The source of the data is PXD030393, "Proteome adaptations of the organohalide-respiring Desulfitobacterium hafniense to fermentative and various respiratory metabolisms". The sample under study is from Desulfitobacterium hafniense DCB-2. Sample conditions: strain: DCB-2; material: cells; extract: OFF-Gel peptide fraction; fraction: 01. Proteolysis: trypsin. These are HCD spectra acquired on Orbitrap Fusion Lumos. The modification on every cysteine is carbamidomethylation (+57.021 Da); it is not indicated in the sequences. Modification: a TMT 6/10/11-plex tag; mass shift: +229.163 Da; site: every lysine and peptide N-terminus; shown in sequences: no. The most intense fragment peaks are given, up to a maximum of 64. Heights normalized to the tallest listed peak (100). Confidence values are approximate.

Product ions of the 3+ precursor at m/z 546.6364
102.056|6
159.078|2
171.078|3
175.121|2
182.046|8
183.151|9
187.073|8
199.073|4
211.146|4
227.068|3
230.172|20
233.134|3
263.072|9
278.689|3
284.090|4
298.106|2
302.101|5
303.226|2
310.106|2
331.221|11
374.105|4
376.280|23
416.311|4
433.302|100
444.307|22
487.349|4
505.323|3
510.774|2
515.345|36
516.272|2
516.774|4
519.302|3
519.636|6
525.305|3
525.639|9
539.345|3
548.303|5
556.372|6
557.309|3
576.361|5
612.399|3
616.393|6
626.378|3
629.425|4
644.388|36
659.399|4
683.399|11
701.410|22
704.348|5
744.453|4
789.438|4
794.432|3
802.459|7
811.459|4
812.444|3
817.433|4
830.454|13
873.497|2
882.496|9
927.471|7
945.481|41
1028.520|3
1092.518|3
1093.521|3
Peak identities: 376.28: y1, 433.30: y2, 331.22: b1, 444.31: b2, 515.35: b3, 644.39: b4, 701.41: b5, 830.45: b6, 945.48: b7, 1092.52: b8, 629.43: y4-CH4SO, 744.45: y5-CH4SO, 873.50: y6-CH4SO, 626.38: b4-H2O, 683.40: b5-H2O, 812.44: b6-H2O, 927.47: b7-H2O, 1028.52: b8-CH4SO, 303.23: a1, 416.31: a2, 487.35: a3, 616.39: a4, 802.46: a6, 525.31: prec-CH4SO^3, 159.08: internal EG-CO, 187.07: internal EG, 263.07: internal DM[Oxidation], 284.09: internal GED-H2O, 302.10: internal GED, 102.06: imm E, 230.17: tag ion, 1093.52: b8 iso1
Sequence: TLAEGEDM[Oxidation]LGK
Posterior probability: 99%
PTMs: oxidation on M8
Calculated mass: 1636.8748 Da
Cleavages seen: 10 of 10
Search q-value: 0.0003
Protein: Transcriptional regulator, TetR family (Dhaf_4522, B8FWM5)
Organism: Desulfitobacterium hafniense
Precursor neutral mass: 1636.887 Da